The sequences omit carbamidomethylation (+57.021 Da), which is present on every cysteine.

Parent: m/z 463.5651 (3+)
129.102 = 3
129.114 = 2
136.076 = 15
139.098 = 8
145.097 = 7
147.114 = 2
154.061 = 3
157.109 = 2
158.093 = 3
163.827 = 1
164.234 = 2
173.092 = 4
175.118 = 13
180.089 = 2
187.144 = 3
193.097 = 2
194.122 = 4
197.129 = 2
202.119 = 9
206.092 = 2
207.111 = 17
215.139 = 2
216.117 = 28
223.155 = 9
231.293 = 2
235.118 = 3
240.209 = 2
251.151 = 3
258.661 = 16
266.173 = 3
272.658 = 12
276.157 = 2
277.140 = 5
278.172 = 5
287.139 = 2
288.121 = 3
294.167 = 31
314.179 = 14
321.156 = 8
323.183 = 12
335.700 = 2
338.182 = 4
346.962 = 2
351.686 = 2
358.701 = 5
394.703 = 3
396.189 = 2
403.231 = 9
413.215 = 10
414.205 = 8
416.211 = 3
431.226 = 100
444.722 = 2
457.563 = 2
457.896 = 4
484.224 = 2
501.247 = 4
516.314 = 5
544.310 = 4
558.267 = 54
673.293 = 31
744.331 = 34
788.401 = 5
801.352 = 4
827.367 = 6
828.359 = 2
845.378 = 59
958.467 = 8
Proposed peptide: RHHITADGYYR (near certain)
Formula: C61H89N21O17 | Calculated mass: 1387.6745 Da | Mass error: -0.8 ppm | Explained intensity: 84% | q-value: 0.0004 | Species: Escherichia coli | Termini: one end was not made by the enzyme | Order taken from the database: R1-H2
Labelled peaks:
- 129.11: a1
- 136.08: immonium Y
- 145.10: int(TA-CO)
- 157.11: y1-H2O
- 158.09: y1-NH3
- 173.09: int(TA)
- 175.12: y1
- 187.14: int(IT-CO)
- 197.13: int(IT-H2O)
- 207.11: b3-H2O^2
- 215.14: int(IT)
- 216.12: b3^2
- 223.16: int(HI-CO)
- 251.15: int(HI)
- 266.17: a2
- 272.66: b4^2
- 276.16: b2-H2O
- 277.14: b2-NH3
- 288.12: int(TAD)
- 294.17: b2
- 314.18: b5-H2O^2
- 321.16: y2-NH3
- 323.18: b5^2
- 338.18: y2
- 358.70: b6^2
- 403.23: a3
- 413.22: b3-H2O
- 416.21: b7^2
- 431.23: b3
- 444.72: b8^2
- 457.56: parent-H2O^3
- 501.25: y3
- 516.31: a4
- 544.31: b4
- 558.27: y4
- 673.29: y5
- 744.33: y6
- 827.37: y7-H2O
- 828.36: y7-NH3
- 845.38: y7
- 958.47: y8

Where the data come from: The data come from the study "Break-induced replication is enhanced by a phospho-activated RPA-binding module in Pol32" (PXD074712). Species in the dataset: Escherichia coli and Saccharomyces cerevisiae. Recorded for this sample: material: recombinant Trx-Pol32 RBM (aa 248-264) fusion protein expressed in E. coli; treatment: in vitro kinase reaction with TAP-tagged Cdc7. The digestion used trypsin. These are HCD spectra acquired on Orbitrap Exploris 480.